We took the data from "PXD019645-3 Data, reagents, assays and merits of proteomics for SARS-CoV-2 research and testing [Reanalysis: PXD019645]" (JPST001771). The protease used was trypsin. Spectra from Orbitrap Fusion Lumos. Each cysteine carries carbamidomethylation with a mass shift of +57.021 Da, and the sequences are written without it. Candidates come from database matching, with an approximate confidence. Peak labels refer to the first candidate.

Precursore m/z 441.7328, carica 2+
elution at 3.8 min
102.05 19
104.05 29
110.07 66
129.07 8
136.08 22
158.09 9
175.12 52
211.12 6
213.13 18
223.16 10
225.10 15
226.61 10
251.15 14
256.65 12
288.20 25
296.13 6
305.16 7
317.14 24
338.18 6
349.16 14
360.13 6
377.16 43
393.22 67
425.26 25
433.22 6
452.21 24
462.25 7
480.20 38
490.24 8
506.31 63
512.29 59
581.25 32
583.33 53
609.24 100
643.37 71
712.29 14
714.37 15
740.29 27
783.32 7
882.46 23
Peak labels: 643.37 y5; 393.22 y3; 110.07 imm. H; 506.31 y4; 175.12 y1; 377.16 b3; 349.16 a3; 158.09 y1-17; 490.24 b4; 462.25 a4; 305.16 y2-17; 360.13 b3-17
Assignment: (-17.03)-QQHLAFR [0.99]
Modifications: cyclisation to pyroglutamate on the N-terminus | Theoretical neutral mass: 881.4508 Da | Precursor error: +0.3 ppm | Intensity explained: 39% | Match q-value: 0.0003